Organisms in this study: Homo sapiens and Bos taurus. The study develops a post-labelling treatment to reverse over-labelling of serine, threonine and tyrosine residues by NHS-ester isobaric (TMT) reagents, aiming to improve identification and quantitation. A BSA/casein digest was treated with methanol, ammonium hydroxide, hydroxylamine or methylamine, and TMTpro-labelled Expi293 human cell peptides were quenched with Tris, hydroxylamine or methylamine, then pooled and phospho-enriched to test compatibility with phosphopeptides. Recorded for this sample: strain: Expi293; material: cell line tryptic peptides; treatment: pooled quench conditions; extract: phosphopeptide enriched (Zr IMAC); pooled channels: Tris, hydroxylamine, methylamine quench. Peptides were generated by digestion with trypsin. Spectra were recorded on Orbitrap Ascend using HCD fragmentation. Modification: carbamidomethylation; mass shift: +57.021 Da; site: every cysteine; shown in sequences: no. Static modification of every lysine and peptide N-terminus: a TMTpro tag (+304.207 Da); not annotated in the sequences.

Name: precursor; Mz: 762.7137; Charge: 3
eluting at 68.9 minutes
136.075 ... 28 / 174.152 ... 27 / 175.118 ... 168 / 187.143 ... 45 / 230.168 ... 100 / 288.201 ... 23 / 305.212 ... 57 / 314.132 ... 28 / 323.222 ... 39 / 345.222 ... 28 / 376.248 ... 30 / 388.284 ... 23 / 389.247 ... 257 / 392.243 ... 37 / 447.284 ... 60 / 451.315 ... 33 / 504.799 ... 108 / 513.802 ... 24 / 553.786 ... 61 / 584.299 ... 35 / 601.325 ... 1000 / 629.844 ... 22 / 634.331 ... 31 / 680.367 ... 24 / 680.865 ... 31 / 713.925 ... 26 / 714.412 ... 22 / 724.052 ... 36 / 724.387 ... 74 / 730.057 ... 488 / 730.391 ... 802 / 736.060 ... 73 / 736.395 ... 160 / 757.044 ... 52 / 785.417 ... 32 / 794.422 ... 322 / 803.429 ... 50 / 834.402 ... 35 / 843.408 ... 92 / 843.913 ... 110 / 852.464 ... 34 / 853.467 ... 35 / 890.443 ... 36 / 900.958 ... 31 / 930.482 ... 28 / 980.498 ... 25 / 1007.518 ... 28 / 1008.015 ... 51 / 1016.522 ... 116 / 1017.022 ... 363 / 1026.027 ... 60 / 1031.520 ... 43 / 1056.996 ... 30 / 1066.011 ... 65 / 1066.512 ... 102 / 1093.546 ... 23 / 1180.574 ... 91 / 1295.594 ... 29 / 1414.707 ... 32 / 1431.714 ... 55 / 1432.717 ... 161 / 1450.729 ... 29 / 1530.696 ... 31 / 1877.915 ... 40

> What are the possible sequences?
SKS(ph)DSYTLDPDTLR - 90%; or S(ph)KSDSYTLDPDTLR - 10%

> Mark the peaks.
136.075 immonium Y
175.118 y1+
288.201 y2+
305.212 intact tag
314.132 internal PDT
389.247 y3+
392.243 b1+
447.284 b3-H3PO4++
504.799 b4-H3PO4++
553.786 b4++
584.299 y5-NH3+
601.325 y5+
629.844 b6-H3PO4++
680.367 b7-H3PO4++
680.865 b7-H3PO4++ M+1
730.057 precursor-H3PO4+++
730.391 precursor-H3PO4+++ M+1
757.044 precursor-NH3+++
794.422 b9-H3PO4++
834.402 b9-H2O++
843.408 b9++
843.913 b9++ M+1
930.482 y8+
1007.518 b13-H3PO4++
1008.015 b13-H3PO4++ M+1
1093.546 y9+
1180.574 y10+
1295.594 y11+